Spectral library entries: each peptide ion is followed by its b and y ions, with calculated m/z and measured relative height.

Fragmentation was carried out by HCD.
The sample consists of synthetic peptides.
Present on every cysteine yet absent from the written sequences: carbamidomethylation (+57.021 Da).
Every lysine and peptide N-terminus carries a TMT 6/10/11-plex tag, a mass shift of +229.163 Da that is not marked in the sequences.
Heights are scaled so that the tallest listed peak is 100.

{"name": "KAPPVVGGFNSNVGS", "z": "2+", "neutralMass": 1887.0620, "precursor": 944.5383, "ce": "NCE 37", "masses": [163.0713,554.3682,582.8789,587.4281,656.4131,658.4652,713.4346,755.5180,756.9506,813.9720,863.5062,951.6392,1050.7075,1107.7290,1164.7505,1230.6113,1311.8190,1425.8618], "heights": [1.0,32.0,75.0,100.0,21.0,94.0,28.0,9.0,10.0,9.0,1.0,22.0,15.0,6.0,8.0,2.0,2.0,1.0], "annotation": ["y2","b7²⁺","b8²⁺","b1","b9²⁺","b2","b10²⁺","b3","b11²⁺","b12²⁺","b13²⁺","b5","b6","b7","b8","y13","b9","b10"]}

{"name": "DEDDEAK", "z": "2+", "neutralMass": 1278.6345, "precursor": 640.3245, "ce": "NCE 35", "masses": [345.1971,376.2757,447.3128,474.2397,576.3555,589.2667,691.3824,704.2936,806.4093,833.3362,904.3734,935.4519], "heights": [51.0,47.0,48.0,21.0,72.0,71.0,60.0,100.0,18.0,49.0,31.0,37.0], "annotation": ["b1","y1","y2","b2","y3","b3","y4","b4","y5","b5","b6","y6"]}

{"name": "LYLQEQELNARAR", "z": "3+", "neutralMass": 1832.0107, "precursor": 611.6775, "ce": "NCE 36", "masses": [175.1190,246.1561,343.2543,350.7143,479.2649,506.3176,587.3372,607.8154,619.4017,745.8892,747.4603,794.4382,829.4639,829.9568,876.5028], "heights": [79.0,15.8,31.6,73.7,47.4,100.0,10.5,21.1,94.7,57.9,57.9,26.3,15.8,26.3,42.1], "annotation": ["y1","y2","b1","y6²⁺","y8²⁺","b2","y5","y10²⁺","b3","y12²⁺","b4","b11²⁺","y7","b12²⁺","b5"]}

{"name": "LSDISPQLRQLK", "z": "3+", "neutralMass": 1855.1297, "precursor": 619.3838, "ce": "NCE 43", "masses": [343.2543,376.2757,387.2634,430.2863,443.8054,489.3598,545.3132,556.3611,599.8771,617.4184,620.3666,656.4191,658.3973,684.3959,713.9326,745.4293,757.4486,842.4821,970.5406,1083.6248,1111.7148,1198.7469], "heights": [33.0,75.0,4.0,12.0,3.0,29.0,100.0,13.0,7.0,23.0,6.0,40.0,28.0,4.0,3.0,44.0,11.0,11.0,8.0,3.0,5.0,3.0], "annotation": ["b1","y1","y4²⁺","b2","y5²⁺","y2","b3","y7²⁺","y8²⁺","y3","b9²⁺","y9²⁺","b4","b10²⁺","y10²⁺","b5","y11²⁺","b6","b7","b8","y7","y8"]}

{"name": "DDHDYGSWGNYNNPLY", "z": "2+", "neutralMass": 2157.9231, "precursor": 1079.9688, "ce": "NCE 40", "masses": [182.0812,295.1652,345.1971,392.2180,460.2241,597.2830,603.2567,631.7674,688.7889,712.3099,770.3206,827.3420,875.3733,932.3947,1019.4268,1205.5061,1262.5276,1376.5704], "heights": [7.0,17.0,31.0,15.0,100.0,25.0,2.0,4.0,6.0,86.0,3.0,1.0,17.0,17.0,11.0,2.0,2.0,2.0], "annotation": ["y1","y2","b1","y3","b2","b3","b8²⁺","b9²⁺","b10²⁺","b4","b11²⁺","b12²⁺","b5","b6","b7","b8","b9","b10"]}

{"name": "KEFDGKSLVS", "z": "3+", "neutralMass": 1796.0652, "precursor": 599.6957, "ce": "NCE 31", "masses": [294.2177,358.7390,432.2732,489.7867,587.4281,696.9263,740.4424,796.9844,819.5137,863.5391,934.5406,978.5660,1081.6091,1210.6517], "heights": [1.5,19.1,10.3,100.0,2.9,4.4,4.4,8.8,57.3,1.5,7.3,4.4,8.8,4.4], "annotation": ["b1²⁺","b2²⁺","b3²⁺","b4²⁺","b1","b6²⁺","b7²⁺","b8²⁺","y6","b3","y7","b4","y8","y9"]}

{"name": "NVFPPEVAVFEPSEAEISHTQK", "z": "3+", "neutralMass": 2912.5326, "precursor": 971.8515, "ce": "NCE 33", "masses": [344.2131,371.7241,376.2757,415.2401,443.2816,471.7821,504.3343,536.3034,571.8220,590.3500,605.3820,636.3433,679.8593,687.4027,728.3857,742.4409,792.9070,829.4730,866.4412,913.4981,942.5570,1012.5665,1071.5996,1083.6036,1114.0758,1142.6367,1162.6022,1182.6720,1205.6100,1271.6793,1329.7405,1358.7113,1455.7640,1458.7831,1584.8066,1731.8751], "heights": [22.0,7.0,15.0,3.0,27.0,5.0,19.0,6.0,6.0,100.0,32.0,3.0,3.0,8.0,59.0,23.0,8.0,43.0,9.0,48.0,17.0,18.0,10.0,34.0,2.0,12.0,13.0,21.0,2.0,4.0,11.0,6.0,48.0,19.0,7.0,4.0], "annotation": ["b1","y4²⁺","y1","y5²⁺","b2","y6²⁺","y2","y7²⁺","y8²⁺","b3","y3","y9²⁺","y10²⁺","b4","y11²⁺","y4","y12²⁺","y5","y13²⁺","b6","y6","b7","y7","b8","y18²⁺","y8","y19²⁺","b9","b20²⁺","y9","b10","y10","y11","b11","y12","y13"]}

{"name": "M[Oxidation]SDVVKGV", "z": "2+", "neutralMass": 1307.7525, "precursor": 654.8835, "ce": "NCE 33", "masses": [377.2056,464.2376,532.3656,567.8333,579.2646,596.3440,631.4340,678.3330,730.5024,777.4014,845.5294,932.5614], "heights": [39.0,11.0,54.0,59.0,56.0,25.0,43.0,15.0,100.0,19.0,35.0,45.0], "annotation": ["b1","b2","y3","b6²⁺","b3","b7²⁺","y4","b4","y5","b5","y6","y7"]}